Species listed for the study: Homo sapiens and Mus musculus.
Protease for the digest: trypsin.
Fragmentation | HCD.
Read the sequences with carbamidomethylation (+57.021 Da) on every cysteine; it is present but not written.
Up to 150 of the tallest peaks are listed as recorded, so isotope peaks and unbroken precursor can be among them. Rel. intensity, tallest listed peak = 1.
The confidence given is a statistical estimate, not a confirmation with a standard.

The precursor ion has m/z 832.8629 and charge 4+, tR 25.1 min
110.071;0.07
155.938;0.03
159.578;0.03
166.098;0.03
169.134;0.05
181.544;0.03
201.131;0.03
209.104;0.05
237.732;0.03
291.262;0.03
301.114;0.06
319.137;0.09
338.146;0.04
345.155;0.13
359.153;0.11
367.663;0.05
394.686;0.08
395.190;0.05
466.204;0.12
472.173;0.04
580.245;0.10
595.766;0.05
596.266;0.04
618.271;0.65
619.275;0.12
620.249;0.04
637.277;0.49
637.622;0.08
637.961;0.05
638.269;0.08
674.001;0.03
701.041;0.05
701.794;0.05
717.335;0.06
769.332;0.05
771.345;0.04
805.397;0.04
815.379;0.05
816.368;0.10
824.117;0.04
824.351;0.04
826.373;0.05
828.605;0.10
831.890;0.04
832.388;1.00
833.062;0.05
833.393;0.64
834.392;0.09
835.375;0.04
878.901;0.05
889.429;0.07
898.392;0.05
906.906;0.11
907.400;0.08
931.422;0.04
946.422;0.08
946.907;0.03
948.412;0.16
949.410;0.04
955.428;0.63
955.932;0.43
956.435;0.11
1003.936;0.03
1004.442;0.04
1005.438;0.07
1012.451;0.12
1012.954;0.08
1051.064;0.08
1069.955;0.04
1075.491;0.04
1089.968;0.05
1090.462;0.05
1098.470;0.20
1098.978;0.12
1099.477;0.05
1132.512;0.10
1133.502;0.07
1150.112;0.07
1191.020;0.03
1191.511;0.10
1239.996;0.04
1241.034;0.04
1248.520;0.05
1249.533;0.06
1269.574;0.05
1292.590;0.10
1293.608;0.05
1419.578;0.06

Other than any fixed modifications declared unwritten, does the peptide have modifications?
No, nothing to report.

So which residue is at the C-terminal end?
Lysine, written K.

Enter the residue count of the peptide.
Number of residues: 34.

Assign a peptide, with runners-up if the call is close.
HAEQNGPVDGQGDNPGSQAAEHGADTAVPSDGDK
Match confidence: 0.99
Alternative assignments: none in contention

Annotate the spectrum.
y6+ (618.271); y20++ (955.428); b6+ (637.277); y20++ 13C (955.932); y23++ (1098.470); b9+ (948.412); b4+ (466.204); y23++ 13C (1098.978); y6+ 13C (619.275); y21++ (1012.451); y19++ (906.906); y20++ 13C2 (956.435); b7-NH3++ (359.153); b8-NH3+ (816.368); b5+ (580.245); p-NH3++++ (828.605); y12+ (1132.512); b6++ (319.137); y21++ 13C (1012.954); y8++ (394.686); y19++ 13C (907.400); y20-H2O++ (946.422); b10+ (1005.438); y9+ (889.429); Imm-H (110.071); y7+ (717.335); b14+ (1419.578); int DGQ (301.114); y8++ 13C (395.190); y13+ (1269.574); y26++ (1248.520); y19-NH3++ (898.392); y17-NH3++ (826.373); b12++ (595.766); b22-H2O++ 13C (1090.462); b2+ (209.104); y23++ 13C2 (1099.477); b7++ (367.663); b22-H2O++ (1089.968); b14-NH3++ (701.794); b8-H2O+ (815.379); y10+ (1004.442); y22++ (1069.955); y11+ (1075.491); b6-NH3+ (620.249); y26-NH3++ (1239.996); b12++ 13C (596.266); b3+ (338.146); b9+ 13C (949.410); y8-NH3+ (771.345); y25++ (1191.020); y20-NH3++ (946.907); y21-NH3++ (1003.936)

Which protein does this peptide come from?
Heat shock 70 kDa protein 4 (Hspa4, Q61316, Mus musculus), residues 800 to 833.